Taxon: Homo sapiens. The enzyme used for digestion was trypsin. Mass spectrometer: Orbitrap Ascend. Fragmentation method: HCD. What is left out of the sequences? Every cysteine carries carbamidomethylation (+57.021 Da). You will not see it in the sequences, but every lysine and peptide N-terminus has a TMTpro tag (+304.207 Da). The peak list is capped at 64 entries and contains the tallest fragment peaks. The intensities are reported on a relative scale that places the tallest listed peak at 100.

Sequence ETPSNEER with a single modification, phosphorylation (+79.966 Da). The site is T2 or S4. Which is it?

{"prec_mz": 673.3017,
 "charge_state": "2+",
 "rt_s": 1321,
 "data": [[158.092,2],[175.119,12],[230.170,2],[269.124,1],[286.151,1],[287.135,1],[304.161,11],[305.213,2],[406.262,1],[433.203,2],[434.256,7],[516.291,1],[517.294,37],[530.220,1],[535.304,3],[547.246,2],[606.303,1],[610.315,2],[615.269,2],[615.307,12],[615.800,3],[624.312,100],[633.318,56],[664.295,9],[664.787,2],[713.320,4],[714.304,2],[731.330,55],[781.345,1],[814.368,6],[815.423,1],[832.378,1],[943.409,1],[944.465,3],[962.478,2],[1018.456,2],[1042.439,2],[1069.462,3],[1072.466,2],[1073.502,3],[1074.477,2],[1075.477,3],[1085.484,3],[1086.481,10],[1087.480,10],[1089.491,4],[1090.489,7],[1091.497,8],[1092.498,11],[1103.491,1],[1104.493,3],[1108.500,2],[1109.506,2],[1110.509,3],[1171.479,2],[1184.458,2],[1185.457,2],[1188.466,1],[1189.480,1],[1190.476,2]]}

The modification lies on T2, hence ET(ph)PSNEER. b2 at 615.269 and y6 at 731.330 will fit T2 but will not fit S4.

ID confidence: almost certain, 99%
Fragment matches: y1-NH3 = 158.092; y1 = 175.119; y2-H2O = 286.151; y2-NH3 = 287.135; y2 = 304.161; whole tag = 305.213; a1 = 406.262; y3 = 433.203; b1 = 434.256; b2-H3PO4 = 517.294; y4-NH3 = 530.220; y4 = 547.246; b2 = 615.269; precursor-H3PO4^2 = 624.312; precursor-H2O^2 = 664.295; precursor-NH3^2 = 664.787; y6-H2O = 713.320; y6-NH3 = 714.304; y6 = 731.330; b4-H2O = 781.345; y7-H3PO4 = 814.368; b5-H3PO4 = 815.423; b6-H3PO4 = 944.465; b6 = 1042.439; b7-H3PO4 = 1073.502; b7 = 1171.479